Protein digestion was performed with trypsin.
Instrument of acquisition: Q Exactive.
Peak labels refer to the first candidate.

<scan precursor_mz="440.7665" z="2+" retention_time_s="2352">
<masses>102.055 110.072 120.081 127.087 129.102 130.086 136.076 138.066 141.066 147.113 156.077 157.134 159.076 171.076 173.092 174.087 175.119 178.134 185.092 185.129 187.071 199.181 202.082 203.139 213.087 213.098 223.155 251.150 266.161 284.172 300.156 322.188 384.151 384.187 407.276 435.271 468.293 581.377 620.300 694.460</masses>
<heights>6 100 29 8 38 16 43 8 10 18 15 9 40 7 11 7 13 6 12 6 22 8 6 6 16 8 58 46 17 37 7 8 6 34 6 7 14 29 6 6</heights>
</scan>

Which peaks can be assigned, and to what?
y1 = 147.113, y2 = 284.172, y4 = 468.293, y5 = 581.377, y6 = 694.460, b2 = 187.071, b3 = 300.156, y1-H2O = 129.102, y1-NH3 = 130.086, y2-H2O = 266.161, a2 = 159.076, int AIH = 322.188, int LAIH = 435.271, immonium H = 110.072

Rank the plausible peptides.
DAILAIHK
Probability: 99%
Also possible: -

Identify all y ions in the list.
y1, y2, y4, y5 and y6.